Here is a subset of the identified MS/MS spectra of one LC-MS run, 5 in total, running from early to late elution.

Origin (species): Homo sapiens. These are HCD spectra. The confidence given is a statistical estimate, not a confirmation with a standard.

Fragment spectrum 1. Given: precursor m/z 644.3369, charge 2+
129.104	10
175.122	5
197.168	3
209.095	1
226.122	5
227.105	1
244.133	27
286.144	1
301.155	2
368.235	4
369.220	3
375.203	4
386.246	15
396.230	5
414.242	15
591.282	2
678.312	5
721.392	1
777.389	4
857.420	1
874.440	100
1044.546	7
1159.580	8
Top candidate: KDGIPVSSEAER (near certain)
Marked peaks: 175.12 y1, 375.20 y3, 591.28 y5, 678.31 y6, 777.39 y7, 874.44 y8, 1044.55 y10, 1159.58 y11, 244.13 b2, 301.16 b3, 414.24 b4, 857.42 y8-NH3, 226.12 b2-H2O, 227.11 b2-NH3, 396.23 b4-H2O, 386.25 a4, 286.14 internal-DGI

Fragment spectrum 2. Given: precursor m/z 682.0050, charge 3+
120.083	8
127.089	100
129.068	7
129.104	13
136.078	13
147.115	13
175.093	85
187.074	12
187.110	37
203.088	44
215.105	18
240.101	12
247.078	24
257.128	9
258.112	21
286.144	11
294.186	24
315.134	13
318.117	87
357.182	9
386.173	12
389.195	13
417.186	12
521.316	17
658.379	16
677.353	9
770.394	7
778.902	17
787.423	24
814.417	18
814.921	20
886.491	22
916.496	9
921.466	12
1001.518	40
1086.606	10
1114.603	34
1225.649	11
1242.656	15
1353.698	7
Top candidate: AMDVAGEQQLDVEHNLFK (near certain)
Marked peaks: 147.12 y1, 294.19 y2, 521.32 y4, 658.38 y5, 787.42 y6, 886.49 y7, 1001.52 y8, 1114.60 y9, 1242.66 y10, 778.90 y13 2+, 814.42 y14 2+, 921.47 y16 2+, 203.09 b2, 318.12 b3, 417.19 b4, 129.10 y1-H2O, 770.39 y6-NH3, 1225.65 y10-NH3, 1353.70 y11-NH3, 677.35 y11-NH3 2+, 175.09 a2, 129.07 internal-AG, 187.07 internal-GE, 187.11 internal-DV-CO, 215.11 internal-DV, 240.10 internal-EQ-H2O, 247.08 internal-MD, 257.13 internal-QQ, 258.11 internal-EQ, 286.14 internal-DVA, 315.13 internal-GEQ, 357.18 internal-QLD, 386.17 internal-EQQ, 120.08 imm(F), 814.92 y14 2+ isotope

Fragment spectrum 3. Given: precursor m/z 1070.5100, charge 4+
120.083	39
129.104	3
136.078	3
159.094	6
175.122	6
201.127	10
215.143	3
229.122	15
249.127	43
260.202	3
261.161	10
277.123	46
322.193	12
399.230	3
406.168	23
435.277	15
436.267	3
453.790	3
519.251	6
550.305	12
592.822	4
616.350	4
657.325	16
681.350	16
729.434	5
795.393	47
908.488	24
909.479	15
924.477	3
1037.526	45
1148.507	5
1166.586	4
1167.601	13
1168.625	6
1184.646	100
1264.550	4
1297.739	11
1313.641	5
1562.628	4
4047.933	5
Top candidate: QHQARIEIESFYEGEDFSETLTRAKFEELNMDLFR (very likely)
Marked peaks: 175.12 y1, 322.19 y2, 435.28 y3, 550.31 y4, 681.35 y5, 795.39 y6, 908.49 y7, 1037.53 y8, 1313.64 y10, 657.33 y10 2+, 406.17 internal-FEE, 519.25 internal-FEEL, 120.08 imm(F), 136.08 imm(Y)

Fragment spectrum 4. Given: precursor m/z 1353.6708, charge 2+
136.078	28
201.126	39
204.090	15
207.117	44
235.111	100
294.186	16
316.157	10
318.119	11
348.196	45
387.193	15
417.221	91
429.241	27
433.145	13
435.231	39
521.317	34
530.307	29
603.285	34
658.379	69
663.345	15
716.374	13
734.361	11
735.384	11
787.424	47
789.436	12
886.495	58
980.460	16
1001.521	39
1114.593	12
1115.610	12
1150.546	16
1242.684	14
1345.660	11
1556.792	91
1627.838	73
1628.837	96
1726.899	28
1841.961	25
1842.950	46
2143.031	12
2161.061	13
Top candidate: AYLSIDAMDVAGEQQLDVEHNLFK (near certain)
Marked peaks: 294.19 y2, 521.32 y4, 658.38 y5, 787.42 y6, 886.50 y7, 1001.52 y8, 1114.59 y9, 1242.68 y10, 1556.79 y13, 1627.84 y14, 1726.90 y15, 235.11 b2, 348.20 b3, 435.23 b4, 663.35 b6, 980.46 b9, 1150.55 b11, 417.22 b4-H2O, 530.31 b5-H2O, 716.37 b7-H2O, 207.12 a2, 201.13 internal-LS, 316.16 internal-SID, 318.12 internal-DAM, 387.19 internal-SIDA, 429.24 internal-LSID, 433.15 internal-DAMD, 136.08 imm(Y), 1628.84 y14 isotope

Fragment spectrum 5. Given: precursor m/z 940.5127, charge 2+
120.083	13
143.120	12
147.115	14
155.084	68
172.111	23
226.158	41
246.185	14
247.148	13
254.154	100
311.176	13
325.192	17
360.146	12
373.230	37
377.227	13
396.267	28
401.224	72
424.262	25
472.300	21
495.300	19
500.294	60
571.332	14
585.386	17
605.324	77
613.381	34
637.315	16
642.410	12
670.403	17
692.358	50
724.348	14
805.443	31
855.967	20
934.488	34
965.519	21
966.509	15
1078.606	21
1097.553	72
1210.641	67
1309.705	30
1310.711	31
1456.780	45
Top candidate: GLPGVFVLYELSPMMVK (near certain)
Marked peaks: 147.12 y1, 246.19 y2, 377.23 y3, 605.32 y5, 692.36 y6, 805.44 y7, 934.49 y8, 1097.55 y9, 1210.64 y10, 1309.71 y11, 1456.78 y12, 325.19 b4, 424.26 b5, 571.33 b6, 670.40 b7, 143.12 a2, 396.27 a5, 642.41 a7, 155.08 internal-PG, 247.15 internal-VF, 254.15 internal-PGV, 360.15 internal-PMM, 401.22 internal-PGVF, 500.29 internal-PGVFV, 613.38 internal-PGVFVL, 120.08 imm(F), 1310.71 y11 isotope